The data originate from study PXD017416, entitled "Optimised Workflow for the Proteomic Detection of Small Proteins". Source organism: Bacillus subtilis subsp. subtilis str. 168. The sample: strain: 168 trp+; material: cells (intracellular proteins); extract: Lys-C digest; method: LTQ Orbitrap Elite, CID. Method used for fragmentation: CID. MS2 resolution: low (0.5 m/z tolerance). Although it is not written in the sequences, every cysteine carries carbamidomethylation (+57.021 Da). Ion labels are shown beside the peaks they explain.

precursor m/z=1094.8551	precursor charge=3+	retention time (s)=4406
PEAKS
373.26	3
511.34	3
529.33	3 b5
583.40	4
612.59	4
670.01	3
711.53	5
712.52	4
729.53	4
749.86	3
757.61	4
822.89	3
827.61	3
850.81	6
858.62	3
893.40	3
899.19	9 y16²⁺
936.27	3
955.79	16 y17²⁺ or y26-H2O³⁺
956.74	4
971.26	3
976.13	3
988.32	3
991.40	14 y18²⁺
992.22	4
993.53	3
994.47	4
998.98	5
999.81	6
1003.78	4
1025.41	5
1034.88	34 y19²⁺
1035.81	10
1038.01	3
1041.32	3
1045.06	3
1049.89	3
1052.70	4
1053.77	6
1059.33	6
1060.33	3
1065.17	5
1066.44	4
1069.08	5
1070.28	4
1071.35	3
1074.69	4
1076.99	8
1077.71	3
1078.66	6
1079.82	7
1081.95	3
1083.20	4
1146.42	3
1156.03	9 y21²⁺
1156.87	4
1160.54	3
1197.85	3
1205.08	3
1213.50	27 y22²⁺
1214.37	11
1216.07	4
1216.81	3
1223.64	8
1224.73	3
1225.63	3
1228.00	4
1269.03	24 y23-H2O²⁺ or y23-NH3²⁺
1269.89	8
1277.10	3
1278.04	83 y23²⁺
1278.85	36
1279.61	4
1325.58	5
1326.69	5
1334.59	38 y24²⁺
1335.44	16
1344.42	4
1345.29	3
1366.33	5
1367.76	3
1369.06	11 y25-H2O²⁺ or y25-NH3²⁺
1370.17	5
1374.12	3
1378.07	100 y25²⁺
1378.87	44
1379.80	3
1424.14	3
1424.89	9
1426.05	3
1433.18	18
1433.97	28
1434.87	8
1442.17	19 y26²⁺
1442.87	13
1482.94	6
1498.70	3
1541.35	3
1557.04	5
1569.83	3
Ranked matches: {"ATDLQSIQDEISALTDEIDGISN(deam)RTEFN(deam)GK": "30%"}
Precursor neutral mass: 3281.543 Da